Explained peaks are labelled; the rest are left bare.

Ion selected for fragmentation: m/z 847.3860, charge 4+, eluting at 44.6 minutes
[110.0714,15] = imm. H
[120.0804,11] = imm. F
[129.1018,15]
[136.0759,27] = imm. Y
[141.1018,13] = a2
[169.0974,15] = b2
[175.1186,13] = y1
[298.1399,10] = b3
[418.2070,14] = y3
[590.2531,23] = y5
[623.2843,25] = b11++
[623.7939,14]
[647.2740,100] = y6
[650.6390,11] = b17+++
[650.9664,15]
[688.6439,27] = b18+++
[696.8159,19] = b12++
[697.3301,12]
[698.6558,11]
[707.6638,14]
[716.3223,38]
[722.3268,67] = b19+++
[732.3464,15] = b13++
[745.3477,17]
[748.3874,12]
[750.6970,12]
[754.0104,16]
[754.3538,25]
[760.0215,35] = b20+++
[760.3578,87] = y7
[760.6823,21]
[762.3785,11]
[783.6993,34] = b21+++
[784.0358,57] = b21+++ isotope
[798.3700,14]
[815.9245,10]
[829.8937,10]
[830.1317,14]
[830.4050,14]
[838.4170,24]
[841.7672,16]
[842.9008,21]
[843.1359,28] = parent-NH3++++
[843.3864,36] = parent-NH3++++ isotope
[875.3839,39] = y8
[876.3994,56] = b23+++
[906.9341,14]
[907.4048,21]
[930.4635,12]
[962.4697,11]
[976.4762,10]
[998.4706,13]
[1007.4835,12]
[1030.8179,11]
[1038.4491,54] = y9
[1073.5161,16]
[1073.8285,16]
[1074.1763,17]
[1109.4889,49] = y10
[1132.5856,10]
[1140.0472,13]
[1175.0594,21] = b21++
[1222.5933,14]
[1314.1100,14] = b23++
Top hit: APEAYYRAGEHFAMFAHNTLAYDLGGDNER, probability 0.99
Formula: C150H212N42O47S; Error: -1.8 ppm; Bonds covered: 16 of 29; Measured neutral mass: 3385.515 Da; Order not fixed by the main ion series: A1-P2, A4-H11, M14-H17, G26-D27, N28-E29

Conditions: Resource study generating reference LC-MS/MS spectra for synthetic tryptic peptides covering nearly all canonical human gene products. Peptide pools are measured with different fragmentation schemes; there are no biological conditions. Sample details: run type: standard. MS/MS fragmentation: HCD. Material: synthetic peptides.